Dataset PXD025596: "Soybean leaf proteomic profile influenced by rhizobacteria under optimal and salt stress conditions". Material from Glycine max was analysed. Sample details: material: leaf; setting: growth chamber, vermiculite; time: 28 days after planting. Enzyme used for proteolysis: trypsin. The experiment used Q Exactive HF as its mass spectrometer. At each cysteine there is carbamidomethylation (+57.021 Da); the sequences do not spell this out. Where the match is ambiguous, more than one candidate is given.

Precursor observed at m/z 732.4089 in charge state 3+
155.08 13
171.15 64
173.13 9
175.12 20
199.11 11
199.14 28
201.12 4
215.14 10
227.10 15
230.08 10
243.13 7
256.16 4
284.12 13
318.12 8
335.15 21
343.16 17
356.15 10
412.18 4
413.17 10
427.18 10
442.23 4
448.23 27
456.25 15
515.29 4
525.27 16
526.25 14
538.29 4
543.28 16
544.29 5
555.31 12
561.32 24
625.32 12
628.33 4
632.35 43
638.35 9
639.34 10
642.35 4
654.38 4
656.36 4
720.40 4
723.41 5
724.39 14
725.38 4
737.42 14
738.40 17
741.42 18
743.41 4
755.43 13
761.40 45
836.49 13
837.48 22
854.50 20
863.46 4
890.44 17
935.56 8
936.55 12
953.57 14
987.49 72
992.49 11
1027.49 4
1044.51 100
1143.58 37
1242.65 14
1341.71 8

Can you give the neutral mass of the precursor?
Computed: 2194.205 Da. Method: (m/z − 1.00728) × 3.

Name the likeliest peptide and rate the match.
- VVSIDNLLVVVGPEEALLCR, very strong, 99%

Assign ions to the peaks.
155.08 int(GP), 171.15 a2, 173.13 int(SI-28), 175.12 y1, 199.11 int(PE-28), 199.14 b2, 201.12 int(SI), 227.10 int(PE), 230.08 int(DN), 256.16 int(VVG), 284.12 int(GPE), 318.12 y2-17, 335.15 y2, 343.16 int(IDN), 356.15 int(PEE), 413.17 int(GPEE), 427.18 int(PEEA), 448.23 y3, 456.25 int(IDNL), 544.29 y4-17, 561.32 y4, 628.33 b6, 632.35 y5, 723.41 b7-18, 724.39 b7-17, 741.42 b7, 761.40 y6, 836.49 b8-18, 837.48 b8-17, 854.50 b8, 890.44 y7, 935.56 b9-18, 936.55 b9-17, 953.57 b9, 987.49 y8, 1027.49 y9-17, 1044.51 y9, 1143.58 y10, 1242.65 y11, 1341.71 y12

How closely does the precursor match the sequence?
We calculate m/z 732.4083, so the error is +0.8 ppm.